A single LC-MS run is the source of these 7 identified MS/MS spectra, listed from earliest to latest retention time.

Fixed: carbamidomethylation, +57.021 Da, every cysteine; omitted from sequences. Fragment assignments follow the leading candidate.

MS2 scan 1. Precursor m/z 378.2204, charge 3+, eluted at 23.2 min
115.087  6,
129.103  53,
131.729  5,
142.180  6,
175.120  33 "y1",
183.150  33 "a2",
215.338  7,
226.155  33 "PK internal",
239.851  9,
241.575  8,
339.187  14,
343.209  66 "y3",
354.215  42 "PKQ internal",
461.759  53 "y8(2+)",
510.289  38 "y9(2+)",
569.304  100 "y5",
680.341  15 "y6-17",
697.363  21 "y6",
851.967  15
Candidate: LPPKQPEPAR (very strong)

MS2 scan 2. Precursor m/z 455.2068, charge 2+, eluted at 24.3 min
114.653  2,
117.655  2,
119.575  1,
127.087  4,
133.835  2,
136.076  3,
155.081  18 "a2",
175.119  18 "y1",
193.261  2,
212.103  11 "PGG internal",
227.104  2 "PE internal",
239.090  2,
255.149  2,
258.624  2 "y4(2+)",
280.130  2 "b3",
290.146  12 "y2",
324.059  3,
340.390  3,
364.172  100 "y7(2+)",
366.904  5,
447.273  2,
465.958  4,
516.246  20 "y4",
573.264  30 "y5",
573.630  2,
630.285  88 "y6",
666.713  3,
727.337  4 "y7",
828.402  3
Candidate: (-17.03)-QAPGGPEDR (very strong)

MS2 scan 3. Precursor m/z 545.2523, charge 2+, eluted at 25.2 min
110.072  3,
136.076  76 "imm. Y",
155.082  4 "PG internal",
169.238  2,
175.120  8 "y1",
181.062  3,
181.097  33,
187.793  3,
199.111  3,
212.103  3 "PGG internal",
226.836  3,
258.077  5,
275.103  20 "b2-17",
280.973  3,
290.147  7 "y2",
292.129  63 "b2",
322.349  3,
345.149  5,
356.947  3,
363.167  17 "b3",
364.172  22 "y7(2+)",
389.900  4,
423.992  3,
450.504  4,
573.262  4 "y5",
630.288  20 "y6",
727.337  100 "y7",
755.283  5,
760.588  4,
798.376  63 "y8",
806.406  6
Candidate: YQAPGGPEDR (very strong)

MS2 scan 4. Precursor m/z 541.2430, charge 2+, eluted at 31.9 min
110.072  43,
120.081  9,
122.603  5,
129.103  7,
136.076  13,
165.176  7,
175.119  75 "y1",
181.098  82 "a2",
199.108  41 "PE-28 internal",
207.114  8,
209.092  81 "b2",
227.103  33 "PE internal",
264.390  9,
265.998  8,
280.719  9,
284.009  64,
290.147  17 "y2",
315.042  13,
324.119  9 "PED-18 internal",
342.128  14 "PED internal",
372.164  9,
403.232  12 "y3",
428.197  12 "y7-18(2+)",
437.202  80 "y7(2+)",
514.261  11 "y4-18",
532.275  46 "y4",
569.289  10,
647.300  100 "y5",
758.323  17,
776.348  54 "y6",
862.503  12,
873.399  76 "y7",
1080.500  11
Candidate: (-17.03)-QPPEDELDR (very strong)

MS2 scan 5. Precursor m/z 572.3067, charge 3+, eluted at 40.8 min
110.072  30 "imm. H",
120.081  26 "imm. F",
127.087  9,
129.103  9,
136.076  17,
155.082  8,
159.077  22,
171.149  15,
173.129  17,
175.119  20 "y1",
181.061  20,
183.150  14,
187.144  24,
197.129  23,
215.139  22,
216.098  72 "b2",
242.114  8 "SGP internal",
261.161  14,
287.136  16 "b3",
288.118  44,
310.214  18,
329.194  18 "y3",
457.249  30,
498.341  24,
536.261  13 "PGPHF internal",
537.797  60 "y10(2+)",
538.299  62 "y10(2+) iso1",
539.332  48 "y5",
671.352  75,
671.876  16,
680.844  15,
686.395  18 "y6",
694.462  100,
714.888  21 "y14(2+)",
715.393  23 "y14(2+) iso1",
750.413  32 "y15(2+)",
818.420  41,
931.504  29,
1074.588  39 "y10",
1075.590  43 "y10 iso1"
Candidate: SQASGPLPGPHFPLPGR (strong)

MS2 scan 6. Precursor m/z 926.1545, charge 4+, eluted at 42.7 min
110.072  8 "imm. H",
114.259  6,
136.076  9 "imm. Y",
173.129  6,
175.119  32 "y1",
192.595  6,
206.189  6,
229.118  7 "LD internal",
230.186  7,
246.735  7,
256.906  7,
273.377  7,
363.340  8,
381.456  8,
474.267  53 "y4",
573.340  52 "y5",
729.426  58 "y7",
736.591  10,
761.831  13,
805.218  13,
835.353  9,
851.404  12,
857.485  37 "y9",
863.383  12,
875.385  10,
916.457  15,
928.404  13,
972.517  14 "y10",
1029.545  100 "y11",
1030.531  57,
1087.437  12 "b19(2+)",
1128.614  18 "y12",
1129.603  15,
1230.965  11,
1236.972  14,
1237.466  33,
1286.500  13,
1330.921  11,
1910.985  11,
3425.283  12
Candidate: (+43.01)-VHDMNHPPSGEYFGQCGGCGEDVVGDGAGVVALDR (strong)

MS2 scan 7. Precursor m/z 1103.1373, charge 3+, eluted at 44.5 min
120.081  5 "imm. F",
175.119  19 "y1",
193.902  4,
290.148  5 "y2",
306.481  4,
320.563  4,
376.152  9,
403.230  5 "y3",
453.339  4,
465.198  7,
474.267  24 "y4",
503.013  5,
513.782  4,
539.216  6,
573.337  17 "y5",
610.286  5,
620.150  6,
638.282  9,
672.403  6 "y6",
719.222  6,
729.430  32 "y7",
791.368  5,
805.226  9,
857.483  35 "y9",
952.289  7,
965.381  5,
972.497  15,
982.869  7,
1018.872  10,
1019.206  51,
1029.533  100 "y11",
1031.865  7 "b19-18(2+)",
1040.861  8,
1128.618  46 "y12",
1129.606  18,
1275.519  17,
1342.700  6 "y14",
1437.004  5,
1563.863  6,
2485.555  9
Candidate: MNHPPSGEYFGQCGGCGEDVVGDGAGVVALDR (strong)

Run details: Organism: Homo sapiens. Peptides were fragmented with HCD.